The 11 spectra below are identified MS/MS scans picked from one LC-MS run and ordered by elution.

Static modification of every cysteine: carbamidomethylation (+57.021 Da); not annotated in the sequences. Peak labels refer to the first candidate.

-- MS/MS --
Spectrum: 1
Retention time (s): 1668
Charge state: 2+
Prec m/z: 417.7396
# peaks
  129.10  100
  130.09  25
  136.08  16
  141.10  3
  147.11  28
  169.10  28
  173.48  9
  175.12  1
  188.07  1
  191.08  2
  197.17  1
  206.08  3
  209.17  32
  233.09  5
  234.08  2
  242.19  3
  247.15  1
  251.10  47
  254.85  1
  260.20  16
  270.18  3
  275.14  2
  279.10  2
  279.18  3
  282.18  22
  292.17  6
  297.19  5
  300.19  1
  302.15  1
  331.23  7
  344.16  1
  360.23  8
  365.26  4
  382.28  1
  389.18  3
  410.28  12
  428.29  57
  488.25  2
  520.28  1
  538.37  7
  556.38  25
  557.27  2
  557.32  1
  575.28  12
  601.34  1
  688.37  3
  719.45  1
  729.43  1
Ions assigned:
ion	m/z
y1-H2O	129.10
y4	428.29
a2	251.10
PA internal	169.10
y1	147.11
y1-NH3	130.09
y5	556.38
PAI internal	282.18
y2	260.20
imm(Y)	136.08
y4-H2O	410.28
b5	575.28
y6++	360.23
y3	331.23
YK internal	292.17
KPA internal	297.19
b3-H2O	389.18
b6	688.37
y2-H2O	242.19
y5-NH3++	270.18
PA-CO internal	141.10
b5-H2O	557.27
b2	279.10
y6	719.45
Match: DYKPAIK 99%
Observed mass: 833.465 Da | Order taken from the database: none

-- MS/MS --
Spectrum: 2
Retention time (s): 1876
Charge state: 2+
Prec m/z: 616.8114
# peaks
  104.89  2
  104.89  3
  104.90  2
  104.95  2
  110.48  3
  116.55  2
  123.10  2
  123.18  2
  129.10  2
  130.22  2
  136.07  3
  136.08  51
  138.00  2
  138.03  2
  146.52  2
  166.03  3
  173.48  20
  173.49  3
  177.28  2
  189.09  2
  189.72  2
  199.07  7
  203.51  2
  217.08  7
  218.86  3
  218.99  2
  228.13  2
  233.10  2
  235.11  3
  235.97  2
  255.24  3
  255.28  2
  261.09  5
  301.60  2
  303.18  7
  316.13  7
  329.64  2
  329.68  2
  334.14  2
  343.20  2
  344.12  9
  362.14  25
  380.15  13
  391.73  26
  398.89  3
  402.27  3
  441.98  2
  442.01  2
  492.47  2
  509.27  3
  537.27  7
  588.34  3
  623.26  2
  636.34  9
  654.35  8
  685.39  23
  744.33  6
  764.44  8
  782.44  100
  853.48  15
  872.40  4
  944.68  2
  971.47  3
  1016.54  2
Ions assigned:
ion	m/z
y8	782.44
imm(Y)	136.08
y8++	391.73
b3-H2O	362.14
y7	685.39
y9	853.48
b3	380.15
y8-H2O	764.44
b2	217.08
PPGEGV internal	537.27
b2-H2O	199.07
y6	588.34
y4	402.27
YA internal	235.11
a2	189.09
y1-H2O	129.10
y7++	343.20
y10	1016.54
Match: ESYAPPGEGVVK 99%
Observed mass: 1231.608 Da | Order taken from the database: E1-S2, G7-E8, G9-K12

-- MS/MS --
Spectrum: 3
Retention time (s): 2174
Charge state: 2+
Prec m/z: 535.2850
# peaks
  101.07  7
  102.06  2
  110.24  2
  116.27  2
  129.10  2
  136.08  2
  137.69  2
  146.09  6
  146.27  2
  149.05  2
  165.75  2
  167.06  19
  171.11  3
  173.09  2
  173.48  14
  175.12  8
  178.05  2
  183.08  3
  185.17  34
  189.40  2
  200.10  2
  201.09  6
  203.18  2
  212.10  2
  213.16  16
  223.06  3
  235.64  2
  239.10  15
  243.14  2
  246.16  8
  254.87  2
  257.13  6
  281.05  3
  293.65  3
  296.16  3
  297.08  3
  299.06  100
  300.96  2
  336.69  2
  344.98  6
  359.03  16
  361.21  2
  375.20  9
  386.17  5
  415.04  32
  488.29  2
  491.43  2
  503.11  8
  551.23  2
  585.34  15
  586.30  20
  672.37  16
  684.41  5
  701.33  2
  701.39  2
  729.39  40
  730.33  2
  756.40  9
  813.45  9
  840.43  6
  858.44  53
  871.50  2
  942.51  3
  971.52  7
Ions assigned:
ion	m/z
y5	586.30
y7	756.40
y2	246.16
y1	175.12
imm(Q)	101.07
b2	201.09
b2-H2O	183.08
b3-H2O	296.16
y5++	293.65
a2	173.09
a1	102.06
Match: EALGLPQDAR 90%
Observed mass: 1068.555 Da | Order taken from the database: E1-A2, G4-L5, P6-D8
Probably co-isolated: VLEGPSLAER/2 at m/z 535.80, with b2 213.16, y3 375.20, y4 488.29, y6 672.37, y7 729.39, y8 858.44, y9 971.52

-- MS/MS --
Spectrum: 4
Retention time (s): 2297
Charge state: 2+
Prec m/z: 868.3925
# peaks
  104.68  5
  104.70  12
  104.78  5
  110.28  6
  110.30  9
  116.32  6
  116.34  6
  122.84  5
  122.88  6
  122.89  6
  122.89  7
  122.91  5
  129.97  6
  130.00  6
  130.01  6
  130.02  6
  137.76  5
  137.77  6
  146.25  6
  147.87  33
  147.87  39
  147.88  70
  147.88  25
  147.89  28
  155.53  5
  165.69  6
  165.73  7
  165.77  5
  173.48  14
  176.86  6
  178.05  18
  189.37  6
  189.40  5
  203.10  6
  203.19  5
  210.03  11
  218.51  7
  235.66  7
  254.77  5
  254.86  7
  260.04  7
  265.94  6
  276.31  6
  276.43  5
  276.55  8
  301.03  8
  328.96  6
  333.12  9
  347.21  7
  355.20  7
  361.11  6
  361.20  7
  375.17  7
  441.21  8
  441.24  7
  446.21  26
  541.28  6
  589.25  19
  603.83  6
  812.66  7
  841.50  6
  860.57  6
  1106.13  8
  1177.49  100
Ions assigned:
ion	m/z
y12	1177.49
b4	446.21
y12++	589.25
TCA internal	333.12
y3	347.21
LPGS internal	355.20
b3	375.17
b5-H2O	541.28
Match: ITCALPGSGGACEDTAR 90%
Observed mass: 1734.770 Da | Order taken from the database: I1-C3, P6-D14, T15-R17

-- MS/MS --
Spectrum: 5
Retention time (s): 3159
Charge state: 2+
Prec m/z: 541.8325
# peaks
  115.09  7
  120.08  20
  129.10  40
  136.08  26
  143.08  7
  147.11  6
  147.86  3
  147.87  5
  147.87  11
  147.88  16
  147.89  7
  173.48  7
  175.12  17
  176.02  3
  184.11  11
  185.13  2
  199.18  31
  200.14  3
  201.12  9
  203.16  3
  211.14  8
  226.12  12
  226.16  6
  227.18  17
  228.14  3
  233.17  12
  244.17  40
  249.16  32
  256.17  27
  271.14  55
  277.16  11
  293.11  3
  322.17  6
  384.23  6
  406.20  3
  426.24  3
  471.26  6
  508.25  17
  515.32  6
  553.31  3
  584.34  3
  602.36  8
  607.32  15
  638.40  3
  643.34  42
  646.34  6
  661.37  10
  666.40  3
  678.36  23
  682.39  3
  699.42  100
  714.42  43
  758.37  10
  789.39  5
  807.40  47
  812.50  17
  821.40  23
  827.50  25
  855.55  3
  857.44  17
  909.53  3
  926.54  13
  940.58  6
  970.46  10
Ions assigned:
ion	m/z
y7	714.42
y1-H2O	129.10
y2	244.17
y5-H2O++	249.16
b3	256.17
y8	827.50
b2	143.08
a2	115.09
y9	940.58
y2-H2O	226.16
y1	147.11
y5	515.32
Match: AALLAQTGIPK 99%
Observed mass: 1081.650 Da | Order taken from the database: A5-Q6, T7-I9

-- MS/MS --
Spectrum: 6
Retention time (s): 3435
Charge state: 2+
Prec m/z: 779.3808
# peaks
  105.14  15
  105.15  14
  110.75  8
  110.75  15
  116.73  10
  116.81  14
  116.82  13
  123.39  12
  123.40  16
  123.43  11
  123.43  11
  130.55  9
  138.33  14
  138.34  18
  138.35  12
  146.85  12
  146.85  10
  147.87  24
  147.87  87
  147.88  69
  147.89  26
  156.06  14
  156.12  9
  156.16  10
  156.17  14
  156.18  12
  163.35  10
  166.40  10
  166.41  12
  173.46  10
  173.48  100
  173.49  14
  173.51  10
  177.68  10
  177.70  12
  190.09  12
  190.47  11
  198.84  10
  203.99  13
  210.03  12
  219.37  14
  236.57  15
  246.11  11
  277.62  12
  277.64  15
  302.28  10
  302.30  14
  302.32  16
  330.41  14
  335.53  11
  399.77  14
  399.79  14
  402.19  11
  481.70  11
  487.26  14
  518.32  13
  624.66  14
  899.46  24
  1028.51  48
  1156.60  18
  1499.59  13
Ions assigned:
ion	m/z
y8	1028.51
y7	899.46
y9	1156.60
a3	246.11
Match: DASQKEYVDALYR 90%
Observed mass: 1556.747 Da | Order taken from the database: D1-Q4, Y7-R13

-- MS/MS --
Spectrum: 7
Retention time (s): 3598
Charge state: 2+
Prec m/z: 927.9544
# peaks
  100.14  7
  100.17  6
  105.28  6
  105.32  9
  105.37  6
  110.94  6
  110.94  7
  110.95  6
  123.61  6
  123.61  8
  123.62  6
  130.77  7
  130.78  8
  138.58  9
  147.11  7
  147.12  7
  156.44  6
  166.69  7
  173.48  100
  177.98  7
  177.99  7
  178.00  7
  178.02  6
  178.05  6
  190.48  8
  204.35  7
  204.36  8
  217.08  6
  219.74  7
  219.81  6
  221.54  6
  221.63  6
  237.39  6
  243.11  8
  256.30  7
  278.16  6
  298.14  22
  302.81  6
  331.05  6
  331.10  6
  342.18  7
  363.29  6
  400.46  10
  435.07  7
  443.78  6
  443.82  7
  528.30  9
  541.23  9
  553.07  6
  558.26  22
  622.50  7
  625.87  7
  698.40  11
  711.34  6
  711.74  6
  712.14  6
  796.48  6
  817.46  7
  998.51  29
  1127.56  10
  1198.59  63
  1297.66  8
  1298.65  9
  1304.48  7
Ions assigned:
ion	m/z
y12	1198.59
y10	998.51
b5	558.26
b3-H2O	298.14
y6	698.40
y11	1127.56
b5-NH3	541.23
y13 isotope	1298.65
y4	528.30
y13	1297.66
VNQ internal	342.18
b2	217.08
b7-NH3	711.34
Match: DTVNQVAEGGADAVLMHK 90%
Observed mass: 1853.894 Da | Order taken from the database: D1-T2, V3-Q5, G9-D12, A13-V14, L15-K18

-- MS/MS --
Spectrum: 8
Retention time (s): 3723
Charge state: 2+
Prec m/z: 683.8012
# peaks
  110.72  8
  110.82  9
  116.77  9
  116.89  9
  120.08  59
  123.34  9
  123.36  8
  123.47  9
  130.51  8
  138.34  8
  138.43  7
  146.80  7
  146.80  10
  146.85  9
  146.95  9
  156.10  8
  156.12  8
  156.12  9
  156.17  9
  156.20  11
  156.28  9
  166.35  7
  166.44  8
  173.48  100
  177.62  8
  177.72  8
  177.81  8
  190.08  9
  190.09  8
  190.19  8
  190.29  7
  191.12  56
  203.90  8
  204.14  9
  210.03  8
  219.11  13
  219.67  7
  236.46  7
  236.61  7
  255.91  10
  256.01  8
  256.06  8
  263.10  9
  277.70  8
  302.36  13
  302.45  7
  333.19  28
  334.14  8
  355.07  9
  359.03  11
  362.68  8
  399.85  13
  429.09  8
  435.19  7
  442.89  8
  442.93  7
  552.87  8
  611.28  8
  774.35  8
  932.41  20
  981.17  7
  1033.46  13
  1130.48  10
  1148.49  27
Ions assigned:
ion	m/z
imm(F)	120.08
a2	191.12
y2	333.19
y9	1148.49
y7	932.41
b2	219.11
y8	1033.46
y9-H2O	1130.48
y5	774.35
y4	611.28
b3	334.14
b4	435.19
Match: AFDTGTYYDWK 99%
Observed mass: 1365.588 Da | Order taken from the database: A1-F2, G5-T6, Y8-D9, W10-K11

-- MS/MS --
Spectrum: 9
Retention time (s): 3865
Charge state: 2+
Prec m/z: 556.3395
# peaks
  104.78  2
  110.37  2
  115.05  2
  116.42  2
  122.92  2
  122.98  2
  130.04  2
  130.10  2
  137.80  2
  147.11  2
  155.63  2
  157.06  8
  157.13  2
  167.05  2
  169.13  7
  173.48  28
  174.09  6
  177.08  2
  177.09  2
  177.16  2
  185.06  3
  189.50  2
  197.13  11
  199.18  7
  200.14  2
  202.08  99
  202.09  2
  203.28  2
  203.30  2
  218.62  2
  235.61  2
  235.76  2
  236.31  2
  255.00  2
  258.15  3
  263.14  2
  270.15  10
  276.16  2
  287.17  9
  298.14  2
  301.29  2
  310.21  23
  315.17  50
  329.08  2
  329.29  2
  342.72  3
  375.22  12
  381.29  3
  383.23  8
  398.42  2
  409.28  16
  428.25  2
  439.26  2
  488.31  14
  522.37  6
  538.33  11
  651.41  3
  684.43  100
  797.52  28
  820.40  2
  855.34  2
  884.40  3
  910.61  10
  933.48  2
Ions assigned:
ion	m/z
y6	684.43
b2	202.08
b3	315.17
y7	797.52
IPV internal	310.21
PVLV internal	409.28
y4	488.31
y3	375.22
PVLVE internal	538.33
PV internal	197.13
y8	910.61
a3	287.17
PV-CO internal	169.13
a2	174.09
y6++	342.72
y2-H2O	258.15
b2-NH3	185.06
b4	428.25
y2	276.16
y1	147.11
b3-NH3	298.14
Match: SNIIPVLVEK 99%
Observed mass: 1110.664 Da | Order taken from the database: S1-N2, P5-V6

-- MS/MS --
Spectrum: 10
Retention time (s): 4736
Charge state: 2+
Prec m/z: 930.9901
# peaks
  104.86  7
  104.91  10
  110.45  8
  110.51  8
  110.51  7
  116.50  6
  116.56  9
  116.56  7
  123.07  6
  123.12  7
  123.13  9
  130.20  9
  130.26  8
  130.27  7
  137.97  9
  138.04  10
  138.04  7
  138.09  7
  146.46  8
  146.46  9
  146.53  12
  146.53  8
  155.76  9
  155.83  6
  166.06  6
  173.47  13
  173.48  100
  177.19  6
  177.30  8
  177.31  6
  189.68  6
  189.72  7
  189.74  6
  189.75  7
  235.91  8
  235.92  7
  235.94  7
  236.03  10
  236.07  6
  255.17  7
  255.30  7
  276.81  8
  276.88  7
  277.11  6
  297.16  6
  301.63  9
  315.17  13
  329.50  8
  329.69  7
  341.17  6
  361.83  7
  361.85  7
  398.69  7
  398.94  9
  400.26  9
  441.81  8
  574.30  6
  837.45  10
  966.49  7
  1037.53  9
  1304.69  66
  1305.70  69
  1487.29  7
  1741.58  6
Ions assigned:
ion	m/z
y12 isotope	1305.70
y12	1304.69
b3	315.17
y7	837.45
y9	1037.53
y8	966.49
b3-H2O	297.16
Match: VTNIEPGLAESEFSVIR 90%
Observed mass: 1859.966 Da | Order taken from the database: V1-N3, I4-E5, P6-L8, S11-R17

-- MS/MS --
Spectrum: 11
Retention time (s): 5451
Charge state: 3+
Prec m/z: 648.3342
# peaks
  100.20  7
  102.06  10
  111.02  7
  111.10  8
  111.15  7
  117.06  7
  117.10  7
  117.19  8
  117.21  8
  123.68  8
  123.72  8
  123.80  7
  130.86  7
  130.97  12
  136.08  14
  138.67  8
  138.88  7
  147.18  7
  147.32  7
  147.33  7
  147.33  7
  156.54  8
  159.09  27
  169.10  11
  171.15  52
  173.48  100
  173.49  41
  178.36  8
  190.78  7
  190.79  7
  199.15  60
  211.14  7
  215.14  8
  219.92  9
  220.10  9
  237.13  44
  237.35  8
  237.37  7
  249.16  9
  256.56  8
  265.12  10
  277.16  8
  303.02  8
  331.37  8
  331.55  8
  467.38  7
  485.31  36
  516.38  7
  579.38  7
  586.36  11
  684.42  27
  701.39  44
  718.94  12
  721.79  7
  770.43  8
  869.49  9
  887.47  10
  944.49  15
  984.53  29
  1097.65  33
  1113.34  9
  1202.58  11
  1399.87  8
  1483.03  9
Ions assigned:
ion	m/z
b2	199.15
a2	171.15
y7	701.39
y5	485.31
imm(W)	159.09
y9	944.49
y11	1202.58
y6	586.36
imm(E)	102.06
y8	887.47
Match: VVVPAFGAEEGWDTPAGLK 90%
Observed mass: 1941.981 Da | Order taken from the database: V3-A8, P15-K19

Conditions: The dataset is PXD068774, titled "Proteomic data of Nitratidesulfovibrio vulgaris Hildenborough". Source organism: Nitratidesulfovibrio vulgaris str. Hildenborough. The study examines how the sulfonamide antibiotic sulfamethoxazole (SMX) affects the physiology and proteome of the sulfate-reducing bacterium Nitratidesulfovibrio vulgaris Hildenborough, which transforms SMX anaerobically. Triplicate cultures grown on hydrogen plus acetate with sulfate, with or without 100 µM SMX, and SMX cultures grown with lactate and sulfate were harvested in stationary phase for label-free shotgun proteomics. Cell pellets freeze-thaw lysed, deoxycholate, DTT/IAA, in-solution trypsin digestion, BSA spike, C18 ziptip desalting; nanoLC C18 120-min gradient, Orbitrap Fusion positive mode, CID MS2 in ion trap, label-free. Sample details: strain: Hildenborough DSM 644; material: whole cell pellet; treatment: no sulfamethoxazole; dose: 0 µM; medium: hydrogen, acetate, sulfate; time: day 31, late stationary phase; extract: tryptic digest of crude extract. The protein sample was treated with trypsin for digestion. Mass spectrometer: Orbitrap Fusion. Fragmentation method: HCD.